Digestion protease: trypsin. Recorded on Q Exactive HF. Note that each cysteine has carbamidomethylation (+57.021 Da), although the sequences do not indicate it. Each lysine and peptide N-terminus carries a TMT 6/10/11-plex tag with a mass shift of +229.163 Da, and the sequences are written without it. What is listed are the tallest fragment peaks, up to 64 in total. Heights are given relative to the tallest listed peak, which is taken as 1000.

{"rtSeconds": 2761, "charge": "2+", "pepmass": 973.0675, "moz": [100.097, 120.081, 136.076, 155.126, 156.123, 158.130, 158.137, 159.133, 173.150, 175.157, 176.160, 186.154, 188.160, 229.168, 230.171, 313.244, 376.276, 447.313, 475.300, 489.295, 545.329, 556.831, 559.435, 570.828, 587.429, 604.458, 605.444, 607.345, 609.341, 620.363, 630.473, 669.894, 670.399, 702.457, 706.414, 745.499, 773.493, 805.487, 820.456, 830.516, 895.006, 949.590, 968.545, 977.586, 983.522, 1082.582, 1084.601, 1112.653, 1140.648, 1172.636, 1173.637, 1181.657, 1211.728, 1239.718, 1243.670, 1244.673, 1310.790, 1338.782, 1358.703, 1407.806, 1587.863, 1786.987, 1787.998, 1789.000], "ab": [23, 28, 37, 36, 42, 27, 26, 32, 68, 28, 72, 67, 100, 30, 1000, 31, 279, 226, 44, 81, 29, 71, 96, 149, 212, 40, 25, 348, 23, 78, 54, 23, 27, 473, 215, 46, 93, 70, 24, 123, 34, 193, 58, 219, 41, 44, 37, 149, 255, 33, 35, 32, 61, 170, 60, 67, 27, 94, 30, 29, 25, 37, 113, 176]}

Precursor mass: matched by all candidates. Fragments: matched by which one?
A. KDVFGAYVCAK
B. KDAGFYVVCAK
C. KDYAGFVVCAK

B, KDAGFYVVCAK.

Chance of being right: 0.99
Peak identities:
- 120.08: immonium F
- 136.08: immonium Y
- 230.17: whole tag
- 376.28: y1
- 447.31: y2
- 489.30: b5 2+
- 559.44: a1
- 570.83: b6 2+
- 587.43: b1
- 607.35: y3
- 620.36: b7 2+
- 669.89: b8 2+
- 670.40: b8 2+ iso1
- 702.46: b2
- 706.41: y4
- 745.50: a3
- 773.49: b3
- 805.49: y5
- 830.52: b4
- 949.59: a5
- 968.55: y6
- 977.59: b5
- 1112.65: a6
- 1140.65: b6
- 1172.64: y8
- 1173.64: y8 iso1
- 1211.73: a7
- 1239.72: b7
- 1243.67: y9
- 1244.67: y9 iso1
- 1310.79: a8
- 1338.78: b8
- 1358.70: y10